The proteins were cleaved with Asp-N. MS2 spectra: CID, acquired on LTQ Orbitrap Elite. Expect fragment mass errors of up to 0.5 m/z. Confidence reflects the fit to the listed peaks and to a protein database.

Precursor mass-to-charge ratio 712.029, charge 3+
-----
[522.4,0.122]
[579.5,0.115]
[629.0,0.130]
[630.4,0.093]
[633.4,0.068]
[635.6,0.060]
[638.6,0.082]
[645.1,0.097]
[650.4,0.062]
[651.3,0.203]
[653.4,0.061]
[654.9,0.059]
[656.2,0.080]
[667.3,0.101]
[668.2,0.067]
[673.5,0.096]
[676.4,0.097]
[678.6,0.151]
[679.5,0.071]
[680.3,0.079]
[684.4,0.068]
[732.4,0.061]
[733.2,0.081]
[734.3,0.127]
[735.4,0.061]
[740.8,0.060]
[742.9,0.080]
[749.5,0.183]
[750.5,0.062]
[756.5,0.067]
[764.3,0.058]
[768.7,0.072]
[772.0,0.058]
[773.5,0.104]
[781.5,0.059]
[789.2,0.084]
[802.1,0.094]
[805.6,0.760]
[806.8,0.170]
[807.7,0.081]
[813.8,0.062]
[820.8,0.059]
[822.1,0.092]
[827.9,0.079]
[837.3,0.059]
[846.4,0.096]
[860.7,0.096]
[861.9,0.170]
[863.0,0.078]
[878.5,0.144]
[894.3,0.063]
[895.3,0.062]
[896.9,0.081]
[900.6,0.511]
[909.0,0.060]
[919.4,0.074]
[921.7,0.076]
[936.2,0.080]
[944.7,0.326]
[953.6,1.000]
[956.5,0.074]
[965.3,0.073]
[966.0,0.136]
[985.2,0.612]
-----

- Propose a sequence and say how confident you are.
  1) DLGGTNLRVC[Carbamidomethyl]AVEVQGNGKF | 0.99

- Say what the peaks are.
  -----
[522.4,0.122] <y5>
[579.5,0.115] <b11++>
[629.0,0.130] <b12++>
[630.4,0.093] <n/a>
[633.4,0.068] <n/a>
[635.6,0.060] <n/a>
[638.6,0.082] <n/a>
[645.1,0.097] <n/a>
[650.4,0.062] <y6>
[651.3,0.203] <n/a>
[653.4,0.061] <b7-H2O>
[654.9,0.059] <n/a>
[656.2,0.080] <n/a>
[667.3,0.101] <n/a>
[668.2,0.067] <n/a>
[673.5,0.096] <n/a>
[676.4,0.097] <n/a>
[678.6,0.151] <n/a>
[679.5,0.071] <n/a>
[680.3,0.079] <n/a>
[684.4,0.068] <n/a>
[732.4,0.061] <n/a>
[733.2,0.081] <n/a>
[734.3,0.127] <n/a>
[735.4,0.061] <n/a>
[740.8,0.060] <n/a>
[742.9,0.080] <n/a>
[749.5,0.183] <y7>
[750.5,0.062] <y7 isotope>
[756.5,0.067] <n/a>
[764.3,0.058] <n/a>
[768.7,0.072] <n/a>
[772.0,0.058] <n/a>
[773.5,0.104] <n/a>
[781.5,0.059] <n/a>
[789.2,0.084] <y14++>
[802.1,0.094] <n/a>
[805.6,0.760] <n/a>
[806.8,0.170] <n/a>
[807.7,0.081] <n/a>
[813.8,0.062] <n/a>
[820.8,0.059] <n/a>
[822.1,0.092] <n/a>
[827.9,0.079] <n/a>
[837.3,0.059] <n/a>
[846.4,0.096] <y15++>
[860.7,0.096] <n/a>
[861.9,0.170] <n/a>
[863.0,0.078] <n/a>
[878.5,0.144] <y8>
[894.3,0.063] <n/a>
[895.3,0.062] <n/a>
[896.9,0.081] <y16++>
[900.6,0.511] <n/a>
[909.0,0.060] <n/a>
[919.4,0.074] <n/a>
[921.7,0.076] <n/a>
[936.2,0.080] <n/a>
[944.7,0.326] <y18-H2O++>
[953.6,1.000] <y18++>
[956.5,0.074] <n/a>
[965.3,0.073] <n/a>
[966.0,0.136] <n/a>
[985.2,0.612] <b19++>
-----

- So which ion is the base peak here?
  The ion at m/z 953.6 is y18++, corresponding to the last 18 residues (GGTNLRVCAVEVQGNGKF), charge 2+.

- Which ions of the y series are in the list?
  y5, y6, y7, y8, y14, y15, y16 and y18.

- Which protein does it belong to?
  Hexokinase-1 (hxk1, Q09756), residues 90 to 109.